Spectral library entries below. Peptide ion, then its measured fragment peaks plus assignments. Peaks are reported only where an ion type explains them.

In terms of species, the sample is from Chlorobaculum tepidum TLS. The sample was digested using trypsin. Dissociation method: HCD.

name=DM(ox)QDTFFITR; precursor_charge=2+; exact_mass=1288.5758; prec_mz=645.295
Masse 197.128, Int. 99 IT-H2O internal; Masse 199.071, Int. 279 b2-CH4SO; Masse 215.139, Int. 112 IT internal; Masse 259.139, Int. 115 y2-NH3; Masse 263.069, Int. 335 b2; Masse 276.167, Int. 395 y2
Masse 327.130, Int. 166 b3-CH4SO; Masse 389.251, Int. 330 y3; Masse 536.320, Int. 414 y4; Masse 613.297, Int. 104 p-CH4SO^2; Masse 683.389, Int. 395 y5; Masse 784.435, Int. 730 y6
Masse 881.451, Int. 133 y7-H2O; Masse 899.462, Int. 887 y7; Masse 1009.506, Int. 153 y8-H2O; Masse 1010.495, Int. 552 y8-NH3; Masse 1027.521, Int. 1000 y8
Match confidence: 0.99

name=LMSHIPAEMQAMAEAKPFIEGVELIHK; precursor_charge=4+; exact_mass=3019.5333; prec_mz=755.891
Masse 200.139, Int. 271 AK internal; Masse 201.087, Int. 173 AE internal; Masse 203.084, Int. 168 AM internal; Masse 217.135, Int. 143 a2; Masse 245.129, Int. 160 b2; Masse 260.106, Int. 127 MQ internal
Masse 266.161, Int. 146 y2-H2O; Masse 272.124, Int. 130 AEA internal; Masse 284.171, Int. 355 y2; Masse 298.139, Int. 169 PAE internal; Masse 332.127, Int. 152 AEM internal; Masse 338.182, Int. 108 SHI internal
Masse 403.164, Int. 143 AMAE internal; Masse 440.221, Int. 112 b8^2; Masse 469.222, Int. 325 b4; Masse 554.310, Int. 245 a5; Masse 582.307, Int. 773 b5; Masse 605.289, Int. 118 b11^2
Masse 639.381, Int. 148 y5; Masse 641.361, Int. 178 y11^2; Masse 705.412, Int. 110 y12^2; Masse 750.393, Int. 137 b7; Masse 795.472, Int. 237 y7; Masse 840.967, Int. 185 y15^2
Masse 879.438, Int. 592 b8; Masse 906.492, Int. 171 y16^2; Masse 924.516, Int. 204 y8; Masse 942.005, Int. 237 y17^2; Masse 1010.481, Int. 238 b9; Masse 1037.596, Int. 121 y9
Masse 1209.575, Int. 109 b11; Masse 1281.719, Int. 1000 y11
Match confidence: 0.99

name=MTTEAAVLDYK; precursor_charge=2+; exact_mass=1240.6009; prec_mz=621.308
Masse 185.092, Int. 213 TT-H2O internal; Masse 203.102, Int. 238 TT internal; Masse 205.100, Int. 543 a2; Masse 213.087, Int. 84 TE-H2O internal; Masse 215.085, Int. 282 b2-H2O; Masse 231.097, Int. 244 TE internal
Masse 233.095, Int. 380 b2; Masse 242.150, Int. 125 AAV internal; Masse 272.124, Int. 93 EAA internal; Masse 284.124, Int. 100 TEA-H2O internal; Masse 302.134, Int. 215 TEA internal; Masse 310.176, Int. 1000 y2
Masse 316.132, Int. 249 b3-H2O; Masse 373.172, Int. 191 TEAA internal; Masse 425.203, Int. 372 y3; Masse 538.287, Int. 507 y4; Masse 637.355, Int. 309 y5; Masse 708.392, Int. 461 y6
Masse 779.429, Int. 748 y7; Masse 908.472, Int. 453 y8; Masse 991.506, Int. 135 y9-H2O; Masse 1009.519, Int. 705 y9; Masse 1110.566, Int. 290 y10
Match confidence: 0.99